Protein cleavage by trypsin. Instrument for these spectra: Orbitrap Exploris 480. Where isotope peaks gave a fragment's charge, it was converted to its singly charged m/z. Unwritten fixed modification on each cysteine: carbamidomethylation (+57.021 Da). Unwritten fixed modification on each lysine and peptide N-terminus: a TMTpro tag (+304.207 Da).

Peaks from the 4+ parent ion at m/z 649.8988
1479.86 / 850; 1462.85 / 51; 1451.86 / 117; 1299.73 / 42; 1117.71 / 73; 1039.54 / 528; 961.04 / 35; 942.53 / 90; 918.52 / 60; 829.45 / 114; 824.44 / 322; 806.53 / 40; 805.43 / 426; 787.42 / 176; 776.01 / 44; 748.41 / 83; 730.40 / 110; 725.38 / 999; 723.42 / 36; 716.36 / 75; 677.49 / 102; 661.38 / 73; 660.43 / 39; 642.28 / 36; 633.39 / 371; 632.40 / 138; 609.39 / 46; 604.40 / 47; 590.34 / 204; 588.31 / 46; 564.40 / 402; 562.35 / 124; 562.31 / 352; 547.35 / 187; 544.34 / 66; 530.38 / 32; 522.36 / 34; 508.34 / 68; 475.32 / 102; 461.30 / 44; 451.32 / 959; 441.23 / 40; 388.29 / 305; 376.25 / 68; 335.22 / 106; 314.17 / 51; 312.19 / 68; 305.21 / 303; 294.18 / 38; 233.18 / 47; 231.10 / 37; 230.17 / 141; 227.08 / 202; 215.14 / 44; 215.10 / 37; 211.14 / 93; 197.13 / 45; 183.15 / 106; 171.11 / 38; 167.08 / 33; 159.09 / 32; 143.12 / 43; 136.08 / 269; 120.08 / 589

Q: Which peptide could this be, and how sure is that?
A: AVDASGLEKPLTELIK
Reliability: 99%

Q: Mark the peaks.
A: 451.32 [y1]; 1479.86 [b9]; 805.43 [b6]; 564.40 [y2]; 633.39 [a4]; 305.21 [whole tag]; 590.34 [b3]; 787.42 [b6-H2O]; 562.35 [a3]; 1451.86 [a9]; 730.40 [b5-H2O]; 677.49 [y3]; 475.32 [b2]; 748.41 [b5]; 1117.71 [y7]; 661.38 [b4]; 376.25 [b1]; 312.19 [internal PLT]; 918.52 [b7]; 441.23 [internal PLTE]; 806.53 [y4]; 294.18 [internal PLT-H2O]

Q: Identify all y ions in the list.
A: y1, y2, y3, y4 and y7.

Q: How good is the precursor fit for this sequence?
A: Compared with the calculated m/z (649.8990), the error amounts to -0.3 ppm.